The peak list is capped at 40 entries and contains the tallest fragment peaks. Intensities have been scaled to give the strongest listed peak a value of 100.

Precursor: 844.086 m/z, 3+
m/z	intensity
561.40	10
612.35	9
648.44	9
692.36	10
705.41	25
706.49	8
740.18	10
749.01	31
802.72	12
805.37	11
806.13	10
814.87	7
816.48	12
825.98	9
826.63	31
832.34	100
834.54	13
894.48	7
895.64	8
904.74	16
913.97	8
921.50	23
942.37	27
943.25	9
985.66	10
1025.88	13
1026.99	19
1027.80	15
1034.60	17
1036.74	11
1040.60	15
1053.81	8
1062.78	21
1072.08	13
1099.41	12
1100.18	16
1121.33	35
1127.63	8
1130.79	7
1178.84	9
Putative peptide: YATGFSAASALSQQILSEGSTAVDR
Probability correct: 90%
Modified residues: none
Calculated monoisotopic mass: 2529.2347 Da
Share of listed intensity explained: 51%
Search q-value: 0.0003
Protein: Oligopeptidase F (CD630_32690, Q180B4)
Location: 522-546
Observed mass: 2529.236 Da
Labelled peaks: 561.40 y5 | 648.44 y6 | 692.36 b14 2+ | 705.41 y7 | 706.49 y7 13C | 740.18 b15-H2O 2+ | 749.01 b15 2+ | 802.72 y15 2+ | 816.48 y8-H2O | 834.54 y8 | 904.74 b18-H2O 2+ | 921.50 y9 | 942.37 b19 2+ | 985.66 b20 2+ | 1034.60 y10 | 1040.60 b11 | 1062.78 b22-H2O 2+ | 1121.33 b23 2+ | 1127.63 b12 | 1130.79 y11-NH3 | 1178.84 b24 2+

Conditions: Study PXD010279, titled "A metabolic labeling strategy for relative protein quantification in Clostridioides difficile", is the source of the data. Sampled organism(s): Clostridioides difficile 630. Digest: trypsin. For these measurements the instrument was LTQ Orbitrap Velos and fragmentation was done by CID. Fragments were measured at unit resolution, so match them within 0.5 m/z.